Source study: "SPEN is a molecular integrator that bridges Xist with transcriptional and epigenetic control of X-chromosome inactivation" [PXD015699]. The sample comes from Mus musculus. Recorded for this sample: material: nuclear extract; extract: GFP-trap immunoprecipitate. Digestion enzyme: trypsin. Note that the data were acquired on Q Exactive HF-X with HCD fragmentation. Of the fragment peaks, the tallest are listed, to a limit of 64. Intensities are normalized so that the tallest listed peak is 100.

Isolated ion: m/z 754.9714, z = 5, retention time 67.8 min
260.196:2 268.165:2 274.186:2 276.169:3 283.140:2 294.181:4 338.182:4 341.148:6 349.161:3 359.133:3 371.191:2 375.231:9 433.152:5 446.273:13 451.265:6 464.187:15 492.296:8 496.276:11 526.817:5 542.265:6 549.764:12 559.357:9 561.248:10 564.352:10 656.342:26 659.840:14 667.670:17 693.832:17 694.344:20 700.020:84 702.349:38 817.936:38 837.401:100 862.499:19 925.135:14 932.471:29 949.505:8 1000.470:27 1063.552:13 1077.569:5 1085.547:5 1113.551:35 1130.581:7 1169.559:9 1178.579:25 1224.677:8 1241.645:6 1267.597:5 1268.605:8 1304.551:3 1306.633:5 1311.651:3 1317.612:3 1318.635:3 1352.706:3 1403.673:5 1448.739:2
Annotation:
492.296 → y4
526.817 → y9^2
1224.677 → y11 +GD
817.936 → y15^2
932.471 → y17^2 +ND
667.670 → y18^3 +H
700.020 → y19^3 +P
542.265 → b4
1000.470 → b8
1113.551 → b9 +L
1241.645 → b10 +K
837.401 → b13^2 +MWD
276.169 → int(FK)
283.140 → int(PNA)
349.161 → int(PHN)
433.152 → int(MWD)
464.187 → int(DPHN)
561.248 → int(KMWD)
Matches:
- RQQEVETELKMWDPHNDPNAQGDAFKTLFVAR (high)
Modified residues: none
Molecular formula: C165H252N48O52S
Calculated mass: 3769.8271 Da
Precursor mass error: -1.7 ppm
Explained intensity: 53%
Bond coverage: 11 of 31
Source protein: U1 small nuclear ribonucleoprotein 70 kDa (Snrnp70, Q62376)
Location: 78-109
Organism: Mus musculus
Another precursor seems to contribute: LHSIILANPQDNENFIATVR/3 at m/z 755.74, with y2 274.186, b3 338.182, y4 446.273, b4 451.265, y5 559.357, b5 564.352, y8 949.505, y9 1063.552, y10 1178.579, y11 1306.633